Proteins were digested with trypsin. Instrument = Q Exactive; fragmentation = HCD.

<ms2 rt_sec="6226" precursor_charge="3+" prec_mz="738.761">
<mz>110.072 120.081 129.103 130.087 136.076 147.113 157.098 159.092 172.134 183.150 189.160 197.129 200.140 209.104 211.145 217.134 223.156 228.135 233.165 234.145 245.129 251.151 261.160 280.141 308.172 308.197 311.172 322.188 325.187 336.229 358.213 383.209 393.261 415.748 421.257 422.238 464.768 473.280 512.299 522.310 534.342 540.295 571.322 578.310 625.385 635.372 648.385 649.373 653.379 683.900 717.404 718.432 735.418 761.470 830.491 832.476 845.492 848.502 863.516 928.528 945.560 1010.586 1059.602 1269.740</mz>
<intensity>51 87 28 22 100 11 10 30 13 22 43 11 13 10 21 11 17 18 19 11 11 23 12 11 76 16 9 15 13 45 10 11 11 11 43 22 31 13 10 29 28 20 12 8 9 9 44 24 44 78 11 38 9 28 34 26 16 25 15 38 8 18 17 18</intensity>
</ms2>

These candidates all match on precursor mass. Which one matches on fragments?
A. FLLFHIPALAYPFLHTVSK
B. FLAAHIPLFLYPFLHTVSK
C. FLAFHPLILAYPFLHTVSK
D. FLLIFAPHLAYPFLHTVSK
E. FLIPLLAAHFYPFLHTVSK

Option: B; peptide: FLAAHIPLFLYPFLHTVSK.

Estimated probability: 90%
Fragment assignments: 136.076 (Imm-Y) | 120.081 (Imm-F) | 110.072 (Imm-H) | 653.379 (b6) | 928.528 (y8) | 464.768 (y8²⁺) | 129.103 (y1-H2O) | 130.087 (y1-NH3) | 540.295 (b5) | 233.165 (a2) | 1010.586 (b9) | 863.516 (b8) | 322.188 (AHI internal) | 261.160 (b2) | 571.322 (y5) | 147.113 (y1) | 280.141 (AAH internal) | 234.145 (y2) | 358.213 (PLF internal) | 512.299 (a5) | 635.372 (b6-H2O) | 625.385 (a6)